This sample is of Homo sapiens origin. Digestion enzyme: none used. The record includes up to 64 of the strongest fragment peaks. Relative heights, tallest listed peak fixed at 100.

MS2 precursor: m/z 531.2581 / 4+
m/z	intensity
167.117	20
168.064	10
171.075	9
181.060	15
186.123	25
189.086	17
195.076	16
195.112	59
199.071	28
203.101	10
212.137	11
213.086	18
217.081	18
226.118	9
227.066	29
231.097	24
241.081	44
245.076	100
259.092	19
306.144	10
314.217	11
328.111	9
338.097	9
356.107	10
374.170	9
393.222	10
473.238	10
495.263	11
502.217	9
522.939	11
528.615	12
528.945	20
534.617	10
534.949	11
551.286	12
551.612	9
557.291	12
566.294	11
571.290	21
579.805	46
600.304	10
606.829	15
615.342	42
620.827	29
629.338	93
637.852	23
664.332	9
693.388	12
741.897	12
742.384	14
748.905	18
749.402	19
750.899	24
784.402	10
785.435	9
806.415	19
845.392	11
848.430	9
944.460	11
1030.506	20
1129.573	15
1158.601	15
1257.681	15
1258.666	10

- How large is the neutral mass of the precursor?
  2121.003 Da, where the mass equals 4 times (m/z − 1.00728).

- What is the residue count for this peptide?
  Number of residues: 17.

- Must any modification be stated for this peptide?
  No modifications to list.

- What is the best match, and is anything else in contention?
  KGKWERPFEVKDTEEED 0.99

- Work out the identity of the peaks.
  [(245.076, "y2-H2O+"), (629.338, "b5+"), (579.805, "b9++"), (620.827, "b10-NH3++"), (186.123, "b2+"), (750.899, "b12++"), (571.290, "b9-NH3++"), (1158.601, "b9+"), (1257.681, "b10+"), (742.384, "b12-NH3++"), (741.897, "b12-H2O++"), (693.388, "b11++"), (534.949, "b13+++ isotope"), (314.217, "b3+"), (534.617, "b13+++"), (393.222, "b6++"), (473.238, "int. PFEV"), (374.170, "int. PFE"), (785.435, "b6+")]

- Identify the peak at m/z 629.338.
  The peak at m/z 629.338 belongs to b5+, i.e. the first 5 residues (KGKWE), charge 1+.